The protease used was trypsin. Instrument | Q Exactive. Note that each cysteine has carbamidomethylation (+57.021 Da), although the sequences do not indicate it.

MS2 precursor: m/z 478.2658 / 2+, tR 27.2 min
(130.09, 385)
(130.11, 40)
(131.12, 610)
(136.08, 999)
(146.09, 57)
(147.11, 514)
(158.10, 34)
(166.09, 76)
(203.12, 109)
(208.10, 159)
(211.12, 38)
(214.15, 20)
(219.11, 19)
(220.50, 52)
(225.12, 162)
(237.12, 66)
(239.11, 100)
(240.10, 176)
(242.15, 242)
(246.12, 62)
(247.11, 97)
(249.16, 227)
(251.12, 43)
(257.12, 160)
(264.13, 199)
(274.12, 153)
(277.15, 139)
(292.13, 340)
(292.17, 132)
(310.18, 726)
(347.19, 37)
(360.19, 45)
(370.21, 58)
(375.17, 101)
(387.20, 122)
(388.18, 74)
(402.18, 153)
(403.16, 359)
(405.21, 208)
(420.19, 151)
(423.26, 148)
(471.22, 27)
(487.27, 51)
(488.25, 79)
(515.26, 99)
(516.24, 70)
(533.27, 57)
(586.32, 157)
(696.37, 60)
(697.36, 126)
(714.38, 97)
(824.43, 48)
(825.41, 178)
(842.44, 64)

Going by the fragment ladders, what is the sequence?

A neutral mass of 954.517 Da follows from the precursor at m/z 478.2658 with charge 2+.

The y-ion series, read from the C-terminus, with a start of 19.018 (water plus a proton):
y1 147.11: +128.09 = K
y2 310.18: +163.07 = Y
y3 423.26: +113.08 = L/I
y4 586.32: +163.06 = Y
y5 714.38: +128.06 = Q
y6 842.44: +128.06 = Q
The gap from the last y ion to the whole peptide (MH+) is 113.08, which corresponds to L/I

b fragments, read from the N-terminus, starting with one proton (1.007):
b2 242.15: +241.14 = a gap that could be L/I + Q
b3 370.21: +128.06 = Q
b4 533.27: +163.06 = Y
(MH+ - H2O) less the final b ion: 404.24 = an unresolved gap

So the match is IQQYIYK, and its mass works out to 954.517 Da. The mass differences alone cannot distinguish L from I.

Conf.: firm, 99%
Fragment annotation: y1 147.11 | y2 310.18 | y3 423.26 | y4 586.32 | y5 714.38 | y6 842.44 | b2 242.15 | b3 370.21 | b4 533.27 | y1-NH3 130.09 | y2-H2O 292.17 | y5-NH3 697.36 | y6-NH3 825.41 | b2-NH3 225.12 | b4-H2O 515.26 | b4-NH3 516.24 | a2 214.15 | internal YI-CO 249.16 | internal QQ 257.12 | internal QY-CO 264.13 | internal YI 277.15 | internal QY 292.13 | internal QYI 405.21 | internal QQY 420.19 | imm(Y) 136.08